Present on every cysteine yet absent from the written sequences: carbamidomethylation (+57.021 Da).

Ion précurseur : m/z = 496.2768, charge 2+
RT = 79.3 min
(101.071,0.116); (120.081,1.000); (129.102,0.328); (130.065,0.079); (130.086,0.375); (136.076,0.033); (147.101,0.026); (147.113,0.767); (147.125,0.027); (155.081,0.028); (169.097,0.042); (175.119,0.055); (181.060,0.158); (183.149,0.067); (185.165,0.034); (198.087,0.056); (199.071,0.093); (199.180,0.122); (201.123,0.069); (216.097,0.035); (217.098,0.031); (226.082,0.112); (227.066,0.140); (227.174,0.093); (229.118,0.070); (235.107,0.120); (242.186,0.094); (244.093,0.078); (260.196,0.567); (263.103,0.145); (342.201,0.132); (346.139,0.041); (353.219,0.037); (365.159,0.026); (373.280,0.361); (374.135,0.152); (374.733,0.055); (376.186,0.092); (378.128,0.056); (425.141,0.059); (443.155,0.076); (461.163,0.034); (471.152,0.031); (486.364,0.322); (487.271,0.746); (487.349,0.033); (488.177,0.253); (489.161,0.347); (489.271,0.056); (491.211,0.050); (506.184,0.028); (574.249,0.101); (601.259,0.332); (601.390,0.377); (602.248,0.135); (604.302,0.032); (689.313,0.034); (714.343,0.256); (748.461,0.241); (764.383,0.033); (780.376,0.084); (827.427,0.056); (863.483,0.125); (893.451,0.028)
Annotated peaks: immonium F 120.081 | y1 147.113 | precursor-H2O^2 487.271 | y2 260.196 | y5 601.390 | y1-NH3 130.086 | y3 373.280 | b4-NH3 489.161 | b5-H2O 601.259 | y1-H2O 129.102 | y4 486.364 | b6-H2O 714.343 | b4-H2O 488.177 | y6 748.461 | b3-NH3 374.135 | int. DF 263.103 | b2-NH3 227.066 | b5-NH3 602.248 | int. DIL 342.201 | y7 863.483 | int. IL-CO 199.180 | int. DF-CO 235.107 | a1 101.071 | b2-H2O 226.082 | y2-H2O 242.186 | int. IL 227.174 | int. FDI 376.186 | b2 244.093 | int. DI 229.118 | int. DI-CO 201.123 | int. DFD 378.128 | int. FDIL 489.271 | b7-H2O 827.427 | y6^2 374.733 | int. DFDI 491.211 | a2 216.097 | b4 506.184
Suggested sequence: QDFDILLK
Match probability: 0.99
Mods: none
Elemental formula: C46H74N10O14
Calculated mass: 990.5386 Da
Intensity explained: 86%
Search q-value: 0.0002
Neutral mass: 990.539 Da
Order taken from the database: none

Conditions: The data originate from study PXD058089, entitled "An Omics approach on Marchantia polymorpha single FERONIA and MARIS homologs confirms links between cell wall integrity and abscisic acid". The sample was prepared from Marchantia polymorpha. Experimental condition: run type: fraction series; material: thallus with rhizoids; pooled conditions: Tak-1, Tak-2, Mpfer-1, Mpmri-1; extract: strong cation exchange fractionation; fraction: SCX fraction 6. The digestion used trypsin. The fragmentation method was HCD, and the measurements were made on Q Exactive Plus.